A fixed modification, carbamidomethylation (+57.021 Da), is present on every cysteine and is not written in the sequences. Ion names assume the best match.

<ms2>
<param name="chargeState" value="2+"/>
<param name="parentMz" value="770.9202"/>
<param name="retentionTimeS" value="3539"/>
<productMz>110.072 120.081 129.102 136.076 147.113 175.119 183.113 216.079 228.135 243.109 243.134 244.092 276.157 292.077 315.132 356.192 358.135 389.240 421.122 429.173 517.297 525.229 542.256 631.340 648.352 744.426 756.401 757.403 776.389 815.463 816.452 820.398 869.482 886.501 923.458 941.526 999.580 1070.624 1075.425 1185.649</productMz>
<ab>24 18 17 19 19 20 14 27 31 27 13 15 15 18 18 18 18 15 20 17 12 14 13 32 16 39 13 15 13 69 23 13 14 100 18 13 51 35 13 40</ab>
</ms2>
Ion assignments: 147.113 is y1+, 276.157 is y2+, 389.240 is y3+, 517.297 is y4+, 631.340 is y5+, 744.426 is y6+, 815.463 is y7+, 886.501 is y8+, 999.580 is y9+, 1070.624 is y10+, 1185.649 is y11+, 228.135 is b2+, 356.192 is b3+, 542.256 is b5+, 129.102 is y1-H2O+, 869.482 is y8-NH3+, 648.352 is y12-H2O++, 525.229 is b5-NH3+, 243.109 is int. NQ, 243.134 is int. IE, 244.092 is int. QD, 315.132 is int. QDA, 358.135 is int. NQD, 429.173 is int. NQDA
Interpretation: LNQDALAALNQIEK
P(correct): 0.99
Other candidates: none
Elemental formula: C66H113N19O23
Calculated mass: 1539.8257 Da
Precursor error: +0.1 ppm
Share of listed intensity explained: 70%
Source protein: [F-actin]-monooxygenase Mical (Mical, Q86BA1)
Residues: 2182-2195
Species: Drosophila melanogaster
Observed mass: 1539.826 Da
Order not fixed by the main ion series: L1-N2

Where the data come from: The sample is from Drosophila melanogaster. The sample: material: flight muscle. Cleaved with trypsin. Mass spectrometer: Q Exactive HF. Fragmentation method: HCD.